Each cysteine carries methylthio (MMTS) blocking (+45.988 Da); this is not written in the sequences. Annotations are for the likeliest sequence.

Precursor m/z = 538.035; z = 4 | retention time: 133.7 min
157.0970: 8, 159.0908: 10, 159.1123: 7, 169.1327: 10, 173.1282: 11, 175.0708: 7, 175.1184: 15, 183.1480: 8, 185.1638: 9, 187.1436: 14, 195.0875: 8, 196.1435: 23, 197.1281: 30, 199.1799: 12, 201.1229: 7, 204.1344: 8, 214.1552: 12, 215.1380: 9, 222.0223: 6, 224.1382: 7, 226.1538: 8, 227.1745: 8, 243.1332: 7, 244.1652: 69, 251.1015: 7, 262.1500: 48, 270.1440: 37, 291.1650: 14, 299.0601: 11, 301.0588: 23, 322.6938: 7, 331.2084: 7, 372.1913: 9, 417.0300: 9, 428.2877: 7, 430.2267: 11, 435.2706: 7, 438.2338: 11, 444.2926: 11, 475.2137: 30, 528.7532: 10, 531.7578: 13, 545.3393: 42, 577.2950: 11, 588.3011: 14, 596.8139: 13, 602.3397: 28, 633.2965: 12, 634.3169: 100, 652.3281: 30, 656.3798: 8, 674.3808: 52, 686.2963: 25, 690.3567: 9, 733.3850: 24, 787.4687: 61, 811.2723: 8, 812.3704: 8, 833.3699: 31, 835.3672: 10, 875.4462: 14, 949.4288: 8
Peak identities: 244.1652 y(2), 430.2267 y(4), 577.2950 y(5), 634.3169 y(6), 733.3850 y(7), 195.0875 b(2), 812.3704 b(8), 949.4288 b(9), 475.2137 b(9)^2+, 531.7578 b(10)^2+, 588.3011 b(11)^2+, 652.3281 b(12)^2+, 226.1538 y(2)-H2O
Putative peptide: HGPSFAQSHILQIVGFGEPK
Confidence: 0.99
Modified residues: none | Chemical formula: C99H149N27O27 | Calculated mass: 2148.1116 Da | Explained intensity: 31% | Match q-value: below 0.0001 | Protein match: EST/SMG-like protein 2 (ESL2, P36168) | Position in protein: 573-592 | Observed mass: 2148.111 Da

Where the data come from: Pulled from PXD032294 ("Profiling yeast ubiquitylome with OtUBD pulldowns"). The sample is from Saccharomyces cerevisiae. The sample: material: whole cell lysate, affinity pulldown eluate; medium: YPD; time: mid-exponential phase. Peptides were generated by digestion with trypsin. Tandem mass spectra were obtained on Q Exactive.